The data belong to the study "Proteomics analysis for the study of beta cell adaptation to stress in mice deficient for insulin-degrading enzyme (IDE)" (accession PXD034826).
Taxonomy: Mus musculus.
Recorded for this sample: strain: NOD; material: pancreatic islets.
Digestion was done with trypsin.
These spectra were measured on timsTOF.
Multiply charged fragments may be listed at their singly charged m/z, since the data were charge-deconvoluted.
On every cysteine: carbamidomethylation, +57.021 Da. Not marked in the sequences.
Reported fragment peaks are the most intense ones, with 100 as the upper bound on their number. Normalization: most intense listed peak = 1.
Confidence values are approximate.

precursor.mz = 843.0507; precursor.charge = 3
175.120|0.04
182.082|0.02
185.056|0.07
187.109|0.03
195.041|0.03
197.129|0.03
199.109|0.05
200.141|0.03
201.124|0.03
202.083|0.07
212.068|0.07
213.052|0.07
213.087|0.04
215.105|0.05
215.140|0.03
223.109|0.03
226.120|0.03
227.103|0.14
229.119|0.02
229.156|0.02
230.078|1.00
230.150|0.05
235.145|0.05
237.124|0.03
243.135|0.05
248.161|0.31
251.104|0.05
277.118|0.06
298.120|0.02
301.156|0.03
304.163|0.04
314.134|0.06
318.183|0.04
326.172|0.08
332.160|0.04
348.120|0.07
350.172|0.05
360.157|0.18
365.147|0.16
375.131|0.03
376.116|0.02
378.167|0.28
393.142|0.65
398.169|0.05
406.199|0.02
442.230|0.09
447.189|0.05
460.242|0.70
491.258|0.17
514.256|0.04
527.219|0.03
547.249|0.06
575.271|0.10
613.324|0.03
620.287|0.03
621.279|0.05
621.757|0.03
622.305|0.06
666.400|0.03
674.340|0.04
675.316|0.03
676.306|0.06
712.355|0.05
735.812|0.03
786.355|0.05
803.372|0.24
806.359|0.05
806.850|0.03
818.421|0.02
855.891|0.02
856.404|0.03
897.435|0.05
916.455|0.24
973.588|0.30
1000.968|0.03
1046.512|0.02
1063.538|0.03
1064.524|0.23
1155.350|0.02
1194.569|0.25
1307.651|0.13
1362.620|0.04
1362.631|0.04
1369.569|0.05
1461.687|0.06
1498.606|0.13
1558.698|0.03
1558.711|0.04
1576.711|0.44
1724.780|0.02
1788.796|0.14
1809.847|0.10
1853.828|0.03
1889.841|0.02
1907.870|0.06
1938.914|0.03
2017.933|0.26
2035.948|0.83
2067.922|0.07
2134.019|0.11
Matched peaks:
mz,ion
230.08,b2
2035.95,y18
460.24,y4
393.14,b3
248.16,y2
2017.93,y18-H2O
916.46,y8
803.37,y7
365.15,a3
227.10,PE internal
1498.61,b13
1809.85,y16
575.27,y5
442.23,y4-H2O
326.17,VPE internal
202.08,a2
212.07,b2-H2O
2067.92,b18
213.05,b2-NH3
314.13,PDT internal
230.15,y2-H2O
786.36,y7-NH3
243.14,IE internal
199.11,PE-CO internal
215.11,VD internal
674.34,y6
213.09,DP internal
201.12,EV-CO internal
215.14,IE-CO internal
197.13,VP internal
375.13,b3-H2O
1938.91,y17
187.11,VS internal
1853.83,b16
855.89,y15^2
1724.78,b15
376.12,b3-NH3
229.12,EV internal
Interpretation: DNYVPEVSALDQEIIEVDPDTK and a calcium ion in place of two protons (+37.947 Da), position not fixed by the fragments
Confidence: strong, 90%
Competing matches: none close
Protein match: Small ribosomal subunit protein eS17 (Rps17, P63276); Species: Mus musculus